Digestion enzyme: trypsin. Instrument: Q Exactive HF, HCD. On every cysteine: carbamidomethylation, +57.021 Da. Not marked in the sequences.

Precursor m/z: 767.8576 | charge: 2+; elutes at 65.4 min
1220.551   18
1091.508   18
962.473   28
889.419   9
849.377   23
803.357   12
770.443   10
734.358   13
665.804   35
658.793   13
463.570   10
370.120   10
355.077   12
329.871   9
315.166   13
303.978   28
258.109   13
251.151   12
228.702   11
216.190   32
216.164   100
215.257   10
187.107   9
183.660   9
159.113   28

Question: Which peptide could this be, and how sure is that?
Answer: SVQEELDSLEEEK [confident, 99%]

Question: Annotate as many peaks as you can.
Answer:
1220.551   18 [y10]
1091.508   18 [y9]
962.473   28 [y8]
889.419   9 [?]
849.377   23 [y7]
803.357   12 [?]
770.443   10 [?]
734.358   13 [y6]
665.804   35 [y11-H2O++]
658.793   13 [?]
463.570   10 [?]
370.120   10 [?]
355.077   12 [?]
329.871   9 [?]
315.166   13 [b3]
303.978   28 [?]
258.109   13 [?]
251.151   12 [?]
228.702   11 [?]
216.190   32 [?]
216.164   100 [?]
215.257   10 [?]
187.107   9 [b2]
183.660   9 [?]
159.113   28 [a2]

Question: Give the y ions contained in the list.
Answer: y6, y7, y8, y9 and y10.

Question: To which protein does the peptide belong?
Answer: Uncharacterized protein ccdc136b isoform X1 (ccdc136b, A0A8M2BBU7), residues 154 to 166.